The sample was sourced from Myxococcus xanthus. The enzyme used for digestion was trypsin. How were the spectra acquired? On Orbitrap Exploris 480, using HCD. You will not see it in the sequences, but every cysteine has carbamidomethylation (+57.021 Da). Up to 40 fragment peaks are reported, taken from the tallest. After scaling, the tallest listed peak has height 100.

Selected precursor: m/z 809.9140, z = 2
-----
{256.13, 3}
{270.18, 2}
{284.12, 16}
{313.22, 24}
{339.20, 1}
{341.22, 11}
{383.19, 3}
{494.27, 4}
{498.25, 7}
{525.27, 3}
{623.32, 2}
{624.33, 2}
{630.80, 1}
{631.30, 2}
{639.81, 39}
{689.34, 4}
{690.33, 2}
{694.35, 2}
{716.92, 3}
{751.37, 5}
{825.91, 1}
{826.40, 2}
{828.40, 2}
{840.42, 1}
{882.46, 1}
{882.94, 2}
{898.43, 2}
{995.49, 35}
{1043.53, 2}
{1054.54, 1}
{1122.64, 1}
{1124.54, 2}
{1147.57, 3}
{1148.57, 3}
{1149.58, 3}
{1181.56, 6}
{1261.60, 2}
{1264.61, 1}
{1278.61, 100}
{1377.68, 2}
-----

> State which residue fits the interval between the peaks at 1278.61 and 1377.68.
Gap: 99.07 | Match: valine (V) | Residue mass: 99.07

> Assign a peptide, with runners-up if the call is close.
VAAVPGEPFGAEGYVR (prob. 0.99)

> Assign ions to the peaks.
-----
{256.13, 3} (?)
{270.18, 2} (?)
{284.12, 16} (internal-PGE)
{313.22, 24} (a4)
{339.20, 1} (internal-AAVP)
{341.22, 11} (b4)
{383.19, 3} (internal-VPGE)
{494.27, 4} (y4)
{498.25, 7} (y9 2+)
{525.27, 3} (?)
{623.32, 2} (y5)
{624.33, 2} (b7)
{630.80, 1} (y12-H2O 2+)
{631.30, 2} (y12-H2O 2+ isotope)
{639.81, 39} (y12 2+)
{689.34, 4} (y13 2+)
{690.33, 2} (?)
{694.35, 2} (y6)
{716.92, 3} (?)
{751.37, 5} (y7)
{825.91, 1} (?)
{826.40, 2} (?)
{828.40, 2} (?)
{840.42, 1} (?)
{882.46, 1} (?)
{882.94, 2} (?)
{898.43, 2} (y8)
{995.49, 35} (y9)
{1043.53, 2} (?)
{1054.54, 1} (?)
{1122.64, 1} (?)
{1124.54, 2} (y10)
{1147.57, 3} (?)
{1148.57, 3} (?)
{1149.58, 3} (?)
{1181.56, 6} (y11)
{1261.60, 2} (?)
{1264.61, 1} (?)
{1278.61, 100} (y12)
{1377.68, 2} (y13)
-----

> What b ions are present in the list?
b4 and b7.

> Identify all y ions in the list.
y4, y5, y6, y7, y8, y9, y10, y11, y12 and y13.

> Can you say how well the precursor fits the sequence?
With a calculated m/z of 809.9148, the error comes to -1.0 ppm.